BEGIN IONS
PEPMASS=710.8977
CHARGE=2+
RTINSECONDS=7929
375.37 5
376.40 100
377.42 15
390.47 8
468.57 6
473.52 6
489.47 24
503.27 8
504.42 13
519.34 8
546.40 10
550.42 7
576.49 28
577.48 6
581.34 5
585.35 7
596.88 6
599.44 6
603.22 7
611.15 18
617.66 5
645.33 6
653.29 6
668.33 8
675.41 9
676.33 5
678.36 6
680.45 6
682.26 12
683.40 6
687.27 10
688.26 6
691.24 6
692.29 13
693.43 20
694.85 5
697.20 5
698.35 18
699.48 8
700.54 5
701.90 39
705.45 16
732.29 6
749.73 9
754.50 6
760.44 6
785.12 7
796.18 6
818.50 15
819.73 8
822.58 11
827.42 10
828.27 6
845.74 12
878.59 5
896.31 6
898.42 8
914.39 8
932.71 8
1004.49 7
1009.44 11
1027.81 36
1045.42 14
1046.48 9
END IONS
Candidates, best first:
#1 TVSEWLESIK[TMT6plex], probability 0.99
Modifications: a TMT 6/10/11-plex tag on K10; Monoisotopic mass: 1419.7812 Da; Error: -0.3 ppm; Explained intensity: 50%; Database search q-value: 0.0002; Source protein: Ephrin type-A receptor 2 (Epha2, Q03145); Position in protein: 909-918; Measured neutral mass: 1419.781 Da; Order taken from the database: T1-V2, S3-W5
Matched peaks: 376.40 y(1) | 377.42 y(1) isotope | 489.47 y(2) | 576.49 y(3) | 577.48 y(3) isotope | 585.35 b(5)-H2O | 603.22 b(5) | 611.15 y(8) 2+ | 698.35 b(6)-H2O | 699.48 b(6)-H2O isotope | 701.90 prec-H2O 2+ | 705.45 y(4) | 818.50 y(5) | 827.42 b(7)-H2O | 828.27 b(7)-H2O isotope | 845.74 b(7) | 932.71 b(8) | 1045.42 b(9) | 1046.48 b(9) isotope

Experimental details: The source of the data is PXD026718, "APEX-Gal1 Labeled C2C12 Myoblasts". Species sampled: Mus musculus. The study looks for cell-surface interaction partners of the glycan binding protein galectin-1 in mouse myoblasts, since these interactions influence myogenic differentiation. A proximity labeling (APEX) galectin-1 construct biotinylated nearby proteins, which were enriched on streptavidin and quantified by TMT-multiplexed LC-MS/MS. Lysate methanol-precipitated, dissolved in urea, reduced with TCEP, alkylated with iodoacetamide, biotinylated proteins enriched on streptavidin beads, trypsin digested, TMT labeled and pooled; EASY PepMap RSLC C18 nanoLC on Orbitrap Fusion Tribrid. Sample conditions: strain: C2C12; material: myoblast cells; treatment: APEX-galectin-1 proximity labeling; extract: streptavidin enrichment of biotinylated proteins. Peptides were produced with trypsin as the protease. The spectra come from Orbitrap Fusion, and fragmentation was by CID. Fragments were measured at unit resolution, so match them within 0.5 m/z.